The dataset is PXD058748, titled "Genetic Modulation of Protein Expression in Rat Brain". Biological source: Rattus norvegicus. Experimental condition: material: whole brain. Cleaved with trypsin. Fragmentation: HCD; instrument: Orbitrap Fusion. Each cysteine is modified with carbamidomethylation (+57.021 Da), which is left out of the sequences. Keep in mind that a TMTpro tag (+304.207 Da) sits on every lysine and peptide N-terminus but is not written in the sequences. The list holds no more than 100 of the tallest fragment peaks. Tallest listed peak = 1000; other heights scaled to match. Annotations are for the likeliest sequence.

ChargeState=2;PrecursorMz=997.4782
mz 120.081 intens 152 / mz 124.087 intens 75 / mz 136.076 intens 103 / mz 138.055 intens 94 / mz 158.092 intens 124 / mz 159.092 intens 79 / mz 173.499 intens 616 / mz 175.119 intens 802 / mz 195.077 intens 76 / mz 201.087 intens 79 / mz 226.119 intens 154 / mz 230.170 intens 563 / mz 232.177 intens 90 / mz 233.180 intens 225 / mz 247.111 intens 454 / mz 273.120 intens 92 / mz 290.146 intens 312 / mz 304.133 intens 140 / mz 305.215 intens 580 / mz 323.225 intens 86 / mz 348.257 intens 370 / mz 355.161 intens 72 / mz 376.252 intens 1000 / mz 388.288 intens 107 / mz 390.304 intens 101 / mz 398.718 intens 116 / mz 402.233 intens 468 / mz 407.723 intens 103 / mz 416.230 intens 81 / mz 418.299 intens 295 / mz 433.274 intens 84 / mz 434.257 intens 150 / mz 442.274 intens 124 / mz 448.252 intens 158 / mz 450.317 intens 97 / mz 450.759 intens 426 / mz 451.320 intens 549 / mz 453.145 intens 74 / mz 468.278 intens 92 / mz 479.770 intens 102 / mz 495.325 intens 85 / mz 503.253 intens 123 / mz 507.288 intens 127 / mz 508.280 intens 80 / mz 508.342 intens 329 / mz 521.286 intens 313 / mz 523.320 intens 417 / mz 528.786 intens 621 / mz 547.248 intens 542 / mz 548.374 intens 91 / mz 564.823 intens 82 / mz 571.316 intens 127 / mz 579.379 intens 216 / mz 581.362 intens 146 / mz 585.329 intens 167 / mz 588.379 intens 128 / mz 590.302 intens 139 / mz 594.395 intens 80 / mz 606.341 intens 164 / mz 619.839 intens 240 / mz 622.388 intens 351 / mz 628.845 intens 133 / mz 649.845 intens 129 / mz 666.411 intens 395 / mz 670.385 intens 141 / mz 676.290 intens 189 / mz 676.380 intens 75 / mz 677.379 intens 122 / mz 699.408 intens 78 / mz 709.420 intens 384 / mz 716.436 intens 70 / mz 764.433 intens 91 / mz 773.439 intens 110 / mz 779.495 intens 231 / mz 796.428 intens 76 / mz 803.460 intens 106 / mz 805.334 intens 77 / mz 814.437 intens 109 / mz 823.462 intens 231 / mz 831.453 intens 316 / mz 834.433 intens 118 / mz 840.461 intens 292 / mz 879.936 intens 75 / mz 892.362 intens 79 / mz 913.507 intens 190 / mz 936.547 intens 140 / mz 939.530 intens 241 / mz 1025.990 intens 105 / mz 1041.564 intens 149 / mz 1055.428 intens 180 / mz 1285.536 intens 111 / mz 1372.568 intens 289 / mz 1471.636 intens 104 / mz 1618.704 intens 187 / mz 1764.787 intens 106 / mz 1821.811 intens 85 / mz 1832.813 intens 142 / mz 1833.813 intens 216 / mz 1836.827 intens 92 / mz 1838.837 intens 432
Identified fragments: 175.119 [y1 +R], 290.146 [y2 +D], 547.248 [y5 +GAE], 676.290 [y6 +E], 805.334 [y7 +E], 892.362 [y8 +S], 1055.428 [y9 +Y], 1285.536 [y11 +MV], 1372.568 [y12 +S], 1471.636 [y13 +V], 1618.704 [y14 +F], 376.252 [b1 +A], 523.320 [b2 +F], 622.388 [b3 +V], 709.420 [b4 +S], 840.461 [b5 +M], 939.530 [b6 +V], 158.092 [y1-NH3], 273.120 [y2-NH3], 348.257 [a1], 495.325 [a2], 594.395 [a3], 120.081 [F immonium], 136.076 [Y immonium], 305.215 [intact tag]
Match: AFVSMVYSEEGAEDR
Chance of being right: 99%
Theoretical neutral mass: 1992.9423 Da; Error: -0.3 ppm; Intensity explained: 35%; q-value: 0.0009